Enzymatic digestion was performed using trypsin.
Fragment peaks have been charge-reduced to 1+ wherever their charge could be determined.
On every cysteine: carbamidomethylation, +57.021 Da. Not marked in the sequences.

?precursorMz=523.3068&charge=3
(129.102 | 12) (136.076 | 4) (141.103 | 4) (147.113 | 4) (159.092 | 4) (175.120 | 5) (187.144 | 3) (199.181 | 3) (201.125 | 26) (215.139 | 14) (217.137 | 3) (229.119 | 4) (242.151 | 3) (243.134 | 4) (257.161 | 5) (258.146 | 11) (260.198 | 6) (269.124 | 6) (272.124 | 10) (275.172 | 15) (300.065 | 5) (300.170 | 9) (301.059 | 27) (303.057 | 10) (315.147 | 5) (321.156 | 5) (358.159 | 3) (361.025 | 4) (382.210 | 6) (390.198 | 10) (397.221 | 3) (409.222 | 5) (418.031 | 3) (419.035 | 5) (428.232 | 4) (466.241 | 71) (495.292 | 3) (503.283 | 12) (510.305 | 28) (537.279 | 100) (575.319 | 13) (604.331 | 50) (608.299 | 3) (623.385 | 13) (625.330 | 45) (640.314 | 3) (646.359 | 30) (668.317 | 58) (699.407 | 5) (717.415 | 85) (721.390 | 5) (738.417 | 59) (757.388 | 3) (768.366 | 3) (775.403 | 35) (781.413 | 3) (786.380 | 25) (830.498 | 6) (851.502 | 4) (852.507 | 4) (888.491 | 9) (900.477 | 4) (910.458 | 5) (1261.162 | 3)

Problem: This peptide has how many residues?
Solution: 14 residues long.

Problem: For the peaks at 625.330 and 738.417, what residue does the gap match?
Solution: The observed gap, 113.087, agrees with the residue mass of leucine or isoleucine (L/I), 113.084.

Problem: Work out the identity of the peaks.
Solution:
y1 +K	147.113
y2 +Q	275.172
y3 +D	390.198
y4 +L	503.283
y5 +T	604.331
y6 +L	717.415
y7 +L	830.498
b2 +DI	229.119
b6	625.330
b7 +L	738.417
b8 +L	851.502
y1-H2O	129.102
y2-H2O	257.161
y2-NH3	258.146
y6-H2O	699.407
b6-NH3	608.299
b7-NH3	721.390
a2	201.125
int PGN	269.124
int PGNL	382.210
int KPGN	397.221
int PGNLL	495.292
b8 13C	852.507

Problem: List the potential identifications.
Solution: DIKPGNLLLTLDQK [0.99]

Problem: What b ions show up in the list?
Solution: b2, b6, b7 and b8.

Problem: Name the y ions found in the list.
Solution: y1, y2, y3, y4, y5, y6 and y7.